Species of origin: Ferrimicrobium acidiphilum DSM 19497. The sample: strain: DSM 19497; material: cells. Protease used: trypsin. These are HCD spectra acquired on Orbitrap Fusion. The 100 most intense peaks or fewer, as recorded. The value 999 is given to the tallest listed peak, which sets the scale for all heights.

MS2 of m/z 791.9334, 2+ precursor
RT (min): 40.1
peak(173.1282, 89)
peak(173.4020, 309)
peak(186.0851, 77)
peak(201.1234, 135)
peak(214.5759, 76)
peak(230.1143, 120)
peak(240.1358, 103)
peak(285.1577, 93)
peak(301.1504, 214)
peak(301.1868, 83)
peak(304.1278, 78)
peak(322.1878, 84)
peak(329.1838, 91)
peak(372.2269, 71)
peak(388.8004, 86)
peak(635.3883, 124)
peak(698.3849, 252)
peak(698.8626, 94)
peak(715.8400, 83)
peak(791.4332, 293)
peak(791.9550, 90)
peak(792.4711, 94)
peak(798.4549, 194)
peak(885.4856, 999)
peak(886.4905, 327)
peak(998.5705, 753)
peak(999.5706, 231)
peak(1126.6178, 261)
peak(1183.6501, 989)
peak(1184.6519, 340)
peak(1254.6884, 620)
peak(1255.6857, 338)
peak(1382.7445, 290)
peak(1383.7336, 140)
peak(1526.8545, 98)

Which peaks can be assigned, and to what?
885.4856: y7, 1183.6501: y10, 998.5705: y8, 1254.6884: y11, 1184.6519: y10 13C, 1255.6857: y11 13C, 886.4905: y7 13C, 1382.7445: y13, 698.3849: b8, 999.5706: y8 13C, 301.1504: TGAA internal, 798.4549: y6, 201.1234: b2, 635.3883: y5, 230.1143: TGA internal, 240.1358: b3-H2O, 329.1838: b4, 173.1282: a2, 322.1878: y2, 301.1868: a4

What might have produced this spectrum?
VTGAAGQISYSLLFR
Assignment confidence: 0.99
Not ruled out: none

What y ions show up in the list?
y2, y5, y6, y7, y8, y10, y11 and y13.

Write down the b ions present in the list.
b2, b4 and b8.